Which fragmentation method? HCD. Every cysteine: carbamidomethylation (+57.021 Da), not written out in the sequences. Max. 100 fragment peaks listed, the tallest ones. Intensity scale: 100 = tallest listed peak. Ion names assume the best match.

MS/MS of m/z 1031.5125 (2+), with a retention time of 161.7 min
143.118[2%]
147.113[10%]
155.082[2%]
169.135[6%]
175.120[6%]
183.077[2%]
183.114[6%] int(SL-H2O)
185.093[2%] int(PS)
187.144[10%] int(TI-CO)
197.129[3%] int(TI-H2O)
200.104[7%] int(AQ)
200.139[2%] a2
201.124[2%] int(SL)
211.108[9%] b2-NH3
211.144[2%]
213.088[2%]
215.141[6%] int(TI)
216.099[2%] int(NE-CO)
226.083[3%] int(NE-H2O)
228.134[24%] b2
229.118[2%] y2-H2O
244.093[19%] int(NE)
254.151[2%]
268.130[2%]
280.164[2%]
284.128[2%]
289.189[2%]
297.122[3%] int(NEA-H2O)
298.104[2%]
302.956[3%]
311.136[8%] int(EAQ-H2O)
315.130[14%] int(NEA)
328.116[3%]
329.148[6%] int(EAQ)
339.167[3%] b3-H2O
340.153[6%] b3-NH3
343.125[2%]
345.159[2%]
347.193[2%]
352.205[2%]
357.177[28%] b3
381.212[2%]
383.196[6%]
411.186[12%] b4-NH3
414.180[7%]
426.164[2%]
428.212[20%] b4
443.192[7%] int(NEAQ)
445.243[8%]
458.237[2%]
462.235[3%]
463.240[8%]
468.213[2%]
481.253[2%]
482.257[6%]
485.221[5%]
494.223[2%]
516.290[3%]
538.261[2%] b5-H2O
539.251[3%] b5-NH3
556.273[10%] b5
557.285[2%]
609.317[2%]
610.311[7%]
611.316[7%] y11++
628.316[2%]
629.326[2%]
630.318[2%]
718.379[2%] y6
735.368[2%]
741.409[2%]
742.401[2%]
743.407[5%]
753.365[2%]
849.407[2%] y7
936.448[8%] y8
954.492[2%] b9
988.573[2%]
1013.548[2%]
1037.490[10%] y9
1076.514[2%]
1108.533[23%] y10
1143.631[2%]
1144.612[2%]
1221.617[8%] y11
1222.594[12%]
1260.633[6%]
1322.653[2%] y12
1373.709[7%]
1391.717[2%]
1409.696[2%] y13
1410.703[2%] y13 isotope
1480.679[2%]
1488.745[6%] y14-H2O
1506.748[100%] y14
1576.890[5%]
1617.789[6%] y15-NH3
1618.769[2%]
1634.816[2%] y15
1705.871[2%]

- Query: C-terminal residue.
  D (aspartate).

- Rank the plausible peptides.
  LNEAQPSTIATSMRDSLID
Match confidence: confident, 99%

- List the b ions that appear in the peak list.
  b2, b3, b4, b5 and b9.

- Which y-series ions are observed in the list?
  y6, y7, y8, y9, y10, y11, y12, y13, y14 and y15.

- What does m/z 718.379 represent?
  m/z 718.379 is assigned as y6, that is, the last 6 residues (RDSLID), charge 1+.

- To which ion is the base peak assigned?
  The m/z 1506.748 peak is y14, meaning the last 14 residues (PSTIATSMRDSLID), charge 1+.